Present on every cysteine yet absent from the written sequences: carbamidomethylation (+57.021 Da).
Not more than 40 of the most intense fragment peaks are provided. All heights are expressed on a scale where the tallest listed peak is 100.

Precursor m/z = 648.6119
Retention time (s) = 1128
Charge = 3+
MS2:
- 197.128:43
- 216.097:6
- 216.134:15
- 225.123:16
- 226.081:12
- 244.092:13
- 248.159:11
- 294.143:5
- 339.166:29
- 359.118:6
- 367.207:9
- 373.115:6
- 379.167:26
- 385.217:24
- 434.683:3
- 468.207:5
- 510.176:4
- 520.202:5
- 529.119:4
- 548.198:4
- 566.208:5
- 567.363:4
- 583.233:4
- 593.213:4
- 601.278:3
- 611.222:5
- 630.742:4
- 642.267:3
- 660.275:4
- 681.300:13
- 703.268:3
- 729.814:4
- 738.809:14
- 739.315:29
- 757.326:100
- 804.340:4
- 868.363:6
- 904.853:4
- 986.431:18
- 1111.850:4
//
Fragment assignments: 248.16 (y2+), 385.22 (y3+), 660.28 (y5+), 757.33 (y6+), 379.17 (y6++), 986.43 (y8+), 601.28 (y10++), 681.30 (y11++), 738.81 (y12++), 225.12 (b2+), 339.17 (b3+), 468.21 (b4+), 583.23 (b5+), 367.21 (y3-H2O+), 642.27 (y5-H2O+), 739.32 (y6-H2O+), 868.36 (y7-NH3+), 434.68 (y7-NH3++), 566.21 (b5-NH3+), 197.13 (a2+), 216.10 (internal NE-CO), 216.13 (internal SK), 226.08 (internal NE-H2O), 244.09 (internal NE), 359.12 (internal NED), 373.12 (internal PCD), 510.18 (internal PCDH), 611.22 (internal PCDHT)
Leading candidate: (pyro)-QLNEDCSKTQPCDHTK
Conf.: secure, 99%
Close rivals: nothing close
Formula: C77H122N24O31S2
Precursor error: -0.5 ppm
Matched intensity: 90%
Backbone bonds with an ion: 10 of 15
Species: Homo sapiens

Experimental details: Sample origin: Homo sapiens. The proteins were cleaved with trypsin. Peptides were fragmented with HCD.